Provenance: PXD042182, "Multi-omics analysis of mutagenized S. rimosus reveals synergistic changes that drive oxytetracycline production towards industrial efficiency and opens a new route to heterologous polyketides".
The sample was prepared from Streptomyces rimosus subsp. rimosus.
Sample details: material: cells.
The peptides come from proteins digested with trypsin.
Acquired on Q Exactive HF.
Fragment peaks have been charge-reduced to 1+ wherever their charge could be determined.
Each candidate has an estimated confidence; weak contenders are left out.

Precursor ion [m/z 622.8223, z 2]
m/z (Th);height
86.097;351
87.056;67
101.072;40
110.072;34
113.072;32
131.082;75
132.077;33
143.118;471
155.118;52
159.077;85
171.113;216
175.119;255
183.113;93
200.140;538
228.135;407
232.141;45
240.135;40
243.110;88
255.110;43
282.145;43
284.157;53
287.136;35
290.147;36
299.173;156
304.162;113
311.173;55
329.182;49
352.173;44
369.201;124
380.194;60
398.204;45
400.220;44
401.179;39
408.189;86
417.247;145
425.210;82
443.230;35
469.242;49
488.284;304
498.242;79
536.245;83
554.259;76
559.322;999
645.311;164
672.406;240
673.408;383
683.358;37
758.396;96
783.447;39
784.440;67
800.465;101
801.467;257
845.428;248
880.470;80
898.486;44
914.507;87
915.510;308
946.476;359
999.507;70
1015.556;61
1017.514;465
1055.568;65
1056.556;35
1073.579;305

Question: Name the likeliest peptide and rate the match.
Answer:
- NLATSLFEHGR [firm]

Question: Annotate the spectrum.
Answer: 200.140 is a2+; 1017.514 is y9+; 228.135 is b2+; 946.476 is y8+; 86.097 is L/I immonium; 175.119 is y1+; 845.428 is y7+; 645.311 is y5+; 299.173 is b3+; 369.201 is y3+; 758.396 is y6+; 498.242 is y4+; 999.507 is y9-H2O+; 87.056 is a1+; 469.242 is b5-H2O+; 232.141 is y2+; 400.220 is b4+; 352.173 is y3-NH3+; 282.145 is b3-NH3+; 110.072 is H immonium

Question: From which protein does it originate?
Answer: Large ribosomal subunit protein bL17 (rplQ, A0ABY3Z470), residues 23 to 33.